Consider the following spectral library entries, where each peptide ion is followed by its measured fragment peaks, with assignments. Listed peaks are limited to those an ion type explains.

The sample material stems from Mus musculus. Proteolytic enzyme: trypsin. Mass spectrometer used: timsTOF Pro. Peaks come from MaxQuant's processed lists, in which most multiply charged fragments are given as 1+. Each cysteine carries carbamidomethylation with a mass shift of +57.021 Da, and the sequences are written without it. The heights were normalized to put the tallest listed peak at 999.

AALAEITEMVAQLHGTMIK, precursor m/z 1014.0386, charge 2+
256.162 333 b3
260.193 122 y2
327.197 277 b4
385.206 130 internal ALAE
427.250 201 internal LAEI
428.252 246 a5
438.230 458 b5-H2O
456.245 999 b5
549.302 344 y5
569.331 444 b6
686.357 791 y6
781.404 384 b8-H2O
799.411 506 b8
799.451 132 y7
927.509 759 y8
932.462 109 b18-NH3++
998.553 548 y9
1011.525 110 b10-H2O
1029.527 158 b10
1082.556 119 b11-H2O
1097.615 262 y10
1228.676 282 y11
1357.679 379 y12
1458.731 430 y13
1460.744 196 b14-H2O
1571.848 215 y14
1700.850 154 y15
Probability correct: 0.99